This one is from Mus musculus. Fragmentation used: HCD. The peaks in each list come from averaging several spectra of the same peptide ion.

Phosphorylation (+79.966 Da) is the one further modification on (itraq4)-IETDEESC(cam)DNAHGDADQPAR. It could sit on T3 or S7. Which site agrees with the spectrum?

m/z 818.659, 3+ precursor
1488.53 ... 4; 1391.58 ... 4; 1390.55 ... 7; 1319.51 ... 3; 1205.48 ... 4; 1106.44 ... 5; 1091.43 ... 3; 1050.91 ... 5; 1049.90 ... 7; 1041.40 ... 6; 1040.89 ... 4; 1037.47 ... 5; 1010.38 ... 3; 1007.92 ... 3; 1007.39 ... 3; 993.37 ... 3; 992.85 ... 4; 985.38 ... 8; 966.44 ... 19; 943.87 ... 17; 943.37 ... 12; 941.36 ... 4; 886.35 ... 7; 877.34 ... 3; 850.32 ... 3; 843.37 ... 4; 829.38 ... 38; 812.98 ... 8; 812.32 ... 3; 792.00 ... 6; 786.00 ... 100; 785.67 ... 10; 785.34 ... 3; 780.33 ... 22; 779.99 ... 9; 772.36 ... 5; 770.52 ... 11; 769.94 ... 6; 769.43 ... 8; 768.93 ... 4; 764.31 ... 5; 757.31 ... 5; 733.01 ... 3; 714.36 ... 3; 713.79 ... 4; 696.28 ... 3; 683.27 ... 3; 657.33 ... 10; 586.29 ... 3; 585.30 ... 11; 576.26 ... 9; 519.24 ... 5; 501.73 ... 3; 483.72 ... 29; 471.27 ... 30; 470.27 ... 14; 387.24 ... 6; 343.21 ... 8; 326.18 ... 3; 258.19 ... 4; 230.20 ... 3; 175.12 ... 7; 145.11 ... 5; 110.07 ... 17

The fragment evidence, y14++ at 757.31, y16++ at 886.35 and y17++ at 943.87, agrees with T3 but not with S7. (itraq4)-IET(ph)DEESC(cam)DNAHGDADQPAR, with T3 as the site.

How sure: firm, 99%
Explained peaks: 786.00 parent-H3PO4+++ | 829.38 y8 | 471.27 y4 | 483.72 y9++ | 966.44 y9 | 110.07 imm(H) | 943.87 y17++ | 470.27 b3-H3PO4 | 943.37 b16-H3PO4++ | 585.30 b4-H3PO4 | 657.33 y6 | 576.26 y11++ | 985.38 y18-H3PO4++ | 343.21 y3 | 812.98 parent-NH3+++ | 1049.90 y19-H3PO4++ | 886.35 y16++ | 175.12 y1 | 1390.55 b11-H3PO4 | 387.24 b2 | 764.31 b12-H3PO4++ | 145.11 tag ion | 757.31 y14++ | 1037.47 y10 | 772.36 y7 | 519.24 y10++ | 941.36 b6 | 1391.58 b11-H3PO4 isotope | 1205.48 b9-H3PO4 | 258.19 b1 | 1488.53 b11 | 713.79 y13++ | 586.29 y5 | 230.20 a1 | 1319.51 b10-H3PO4 | 326.18 y3-NH3 | 812.32 b5 | 683.27 b4 | 1010.38 b7-H2O | 877.34 y16-H2O++ | 1007.39 b17-H3PO4++